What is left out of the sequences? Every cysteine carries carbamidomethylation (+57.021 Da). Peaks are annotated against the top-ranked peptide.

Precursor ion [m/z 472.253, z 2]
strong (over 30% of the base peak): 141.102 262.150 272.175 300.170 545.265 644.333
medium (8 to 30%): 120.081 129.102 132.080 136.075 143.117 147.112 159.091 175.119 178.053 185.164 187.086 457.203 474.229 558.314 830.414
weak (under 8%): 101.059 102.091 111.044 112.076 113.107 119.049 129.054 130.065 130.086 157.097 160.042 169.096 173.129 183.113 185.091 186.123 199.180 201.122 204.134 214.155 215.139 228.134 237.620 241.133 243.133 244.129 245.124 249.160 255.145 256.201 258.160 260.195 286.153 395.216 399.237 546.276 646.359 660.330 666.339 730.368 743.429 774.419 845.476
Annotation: 175.119 = y1, 262.150 = y2, 474.229 = y4, 237.620 = y4++, 545.265 = y5, 644.333 = y6, 830.414 = y7, 300.170 = b2, 399.237 = b3, 245.124 = y2-NH3, 457.203 = y4-NH3, 272.175 = a2, 141.102 = int AP-CO, 169.096 = int AP, 258.160 = int WV-CO, 286.153 = int WV, 159.091 = immonium W
Ranking:
1. LWVAPDSR (0.99)
Modified residues: none | Theoretical neutral mass: 942.4923 Da | Explained intensity: 62% | Backbone bonds with an ion: 6 of 7 | Protein: NPC1 protein (npcA, Q9TVK6) | Location: 453-460 | Observed mass: 942.491 Da | Order not shown by the fragments: P5-D6

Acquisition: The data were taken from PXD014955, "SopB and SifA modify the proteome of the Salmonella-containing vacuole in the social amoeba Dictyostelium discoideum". The study's record names Dictyostelium discoideum and Salmonella enterica subsp. enterica serovar Typhimurium str. 14028S. Sample details: fraction: gel slice 1. The protease here was trypsin. Fragmentation: HCD; instrument: Q Exactive.